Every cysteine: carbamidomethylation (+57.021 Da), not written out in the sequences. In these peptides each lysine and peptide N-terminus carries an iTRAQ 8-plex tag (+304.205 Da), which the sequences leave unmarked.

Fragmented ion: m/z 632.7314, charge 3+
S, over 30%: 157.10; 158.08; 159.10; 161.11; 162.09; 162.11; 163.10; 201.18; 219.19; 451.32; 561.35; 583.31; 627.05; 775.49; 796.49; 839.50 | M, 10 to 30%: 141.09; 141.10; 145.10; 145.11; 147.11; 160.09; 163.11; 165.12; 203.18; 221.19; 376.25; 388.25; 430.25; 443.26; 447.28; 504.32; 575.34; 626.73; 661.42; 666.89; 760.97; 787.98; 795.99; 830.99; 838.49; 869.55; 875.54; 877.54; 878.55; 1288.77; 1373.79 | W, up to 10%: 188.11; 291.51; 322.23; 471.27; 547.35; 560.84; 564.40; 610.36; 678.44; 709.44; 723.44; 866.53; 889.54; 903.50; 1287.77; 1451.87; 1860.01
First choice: AAQKNPNIK 0.99
Mods: only the fixed ones; Molecular formula: C63[13C]21H146N23[15N]3O22; Monoisotopic mass: 1895.1721 Da; Precursor mass error: +0.2 ppm; Matched intensity: 23%
Explained peaks:
ion	m/z
b1+	376.25
y4++	388.25
b2+	447.28
y1+	451.32
b4++	504.32
a3+	547.35
b5++	561.35
y2+	564.40
b3+	575.34
p-H2O+++	626.73
p-NH3+++	627.05
y6++	661.42
b7++	666.89
y3+	678.44
b8++	723.44
y8++	760.97
y4+	775.49
y5+	889.54

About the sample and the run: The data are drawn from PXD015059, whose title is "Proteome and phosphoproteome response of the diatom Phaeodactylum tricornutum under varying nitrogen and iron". The analysed material came from Phaeodactylum tricornutum. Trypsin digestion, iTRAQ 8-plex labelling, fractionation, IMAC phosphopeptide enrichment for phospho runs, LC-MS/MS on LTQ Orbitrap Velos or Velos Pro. Conditions of this sample: material: cells; fraction: fraction 3. The peptides were measured on LTQ Orbitrap Velos.